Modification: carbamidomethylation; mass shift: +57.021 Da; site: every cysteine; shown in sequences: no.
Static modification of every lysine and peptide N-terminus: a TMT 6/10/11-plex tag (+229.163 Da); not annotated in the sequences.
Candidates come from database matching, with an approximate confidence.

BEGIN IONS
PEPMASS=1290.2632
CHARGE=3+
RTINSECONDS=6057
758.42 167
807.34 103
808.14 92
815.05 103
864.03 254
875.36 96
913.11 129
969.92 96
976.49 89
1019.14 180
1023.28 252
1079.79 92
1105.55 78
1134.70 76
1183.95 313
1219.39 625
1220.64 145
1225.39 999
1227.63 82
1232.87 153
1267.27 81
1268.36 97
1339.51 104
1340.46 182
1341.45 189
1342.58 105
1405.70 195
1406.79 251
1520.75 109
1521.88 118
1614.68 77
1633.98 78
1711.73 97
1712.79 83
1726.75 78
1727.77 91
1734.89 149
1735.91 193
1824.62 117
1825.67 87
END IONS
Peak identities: y9 875.36 | y10 +T 976.49 | y11 +E 1105.55 | y12 +N 1219.39 | y14 +SV 1405.70 | y15 +D 1520.75 | y16 +L 1633.98 | y17 +T 1734.89 | y20++ +PNV 1023.28 | y21++ +L 1079.79 | b10 1711.73 | b11 +L 1824.62 | b11++ 913.11 | b17++ 1232.87 | b10-H3PO4++ 807.34 | b11-H3PO4 1726.75 | b11-H3PO4++ 864.03 | b13-H3PO4++ 969.92 | b14-H3PO4++ 1019.14 | b17-H3PO4++ 1183.95 | b18-H2O++ 1267.27 | y15 iso1 1521.88 | b10 iso1 1712.79 | b11-H3PO4 iso1 1727.77 | y17 iso1 1735.91 | b11 iso1 1825.67
Call: QS(+79.97)KS(+79.97)DSDDDDLPNVTLDSVNETGSTALSIAR
Est. probability: 35%
Other contenders: QSKS(+79.97)DS(+79.97)DDDDLPNVTLDSVNETGSTALSIAR, 30%; QS(+79.97)KSDS(+79.97)DDDDLPNVTLDSVNETGSTALSIAR, 25%
From protein: Krueppel-like factor 12 (KLF12, Q9Y4X4)
Neutral mass: 3867.768 Da

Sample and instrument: In terms of species, the sample is from Homo sapiens. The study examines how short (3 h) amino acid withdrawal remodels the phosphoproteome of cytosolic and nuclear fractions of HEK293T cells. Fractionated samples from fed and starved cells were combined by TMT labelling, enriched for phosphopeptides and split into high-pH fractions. Conditions of this sample: strain: HEK293T; material: cells; extract: phosphopeptide enrichment (Fe-NTA); fraction: 5. Protease used: trypsin. Fragment spectra were generated by CID and measured on Orbitrap Fusion Lumos. The fragment scans are low resolution (about ±0.5 m/z).